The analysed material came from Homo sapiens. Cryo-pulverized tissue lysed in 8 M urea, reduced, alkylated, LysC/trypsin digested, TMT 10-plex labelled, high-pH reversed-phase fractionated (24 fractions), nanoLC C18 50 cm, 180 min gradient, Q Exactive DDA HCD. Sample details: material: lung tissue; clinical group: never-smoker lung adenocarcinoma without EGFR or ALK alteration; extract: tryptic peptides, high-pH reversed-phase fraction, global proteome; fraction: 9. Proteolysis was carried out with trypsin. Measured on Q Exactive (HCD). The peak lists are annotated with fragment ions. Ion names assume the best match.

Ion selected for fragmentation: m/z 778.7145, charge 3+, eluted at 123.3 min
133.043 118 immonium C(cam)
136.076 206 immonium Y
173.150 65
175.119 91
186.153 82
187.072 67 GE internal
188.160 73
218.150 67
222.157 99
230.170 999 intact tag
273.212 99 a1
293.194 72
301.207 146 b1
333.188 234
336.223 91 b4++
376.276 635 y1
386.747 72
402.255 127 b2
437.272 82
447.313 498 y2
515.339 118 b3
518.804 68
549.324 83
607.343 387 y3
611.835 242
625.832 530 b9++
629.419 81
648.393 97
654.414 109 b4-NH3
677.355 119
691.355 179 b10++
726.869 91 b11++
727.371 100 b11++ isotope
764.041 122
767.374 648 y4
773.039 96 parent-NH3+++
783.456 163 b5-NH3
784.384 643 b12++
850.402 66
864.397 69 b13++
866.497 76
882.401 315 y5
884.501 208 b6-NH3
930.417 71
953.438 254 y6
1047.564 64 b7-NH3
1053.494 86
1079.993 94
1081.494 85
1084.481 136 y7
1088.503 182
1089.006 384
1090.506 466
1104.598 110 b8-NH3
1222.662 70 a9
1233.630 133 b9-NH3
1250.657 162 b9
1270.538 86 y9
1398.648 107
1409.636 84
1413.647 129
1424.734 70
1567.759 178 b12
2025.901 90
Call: [+229.1629]-ATLRETYGEMADC[+57.0215]C[+57.0215]AK[+229.1629]
Conf.: high
Mods: a TMT 6/10/11-plex tag on the N-terminus, carbamidomethylation on C13, carbamidomethylation on C14 and a TMT 6/10/11-plex tag on K16
Formula: C91[13C]8H162N24[15N]2O32S3
Monoisotopic mass: 2333.1220 Da
Precursor mass error: -0.1 ppm
Share of listed intensity explained: 68%
Cleavages seen: 12 of 15
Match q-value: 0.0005
Source protein: Albumin (ALB, P02768)
Specificity: one end was not made by the enzyme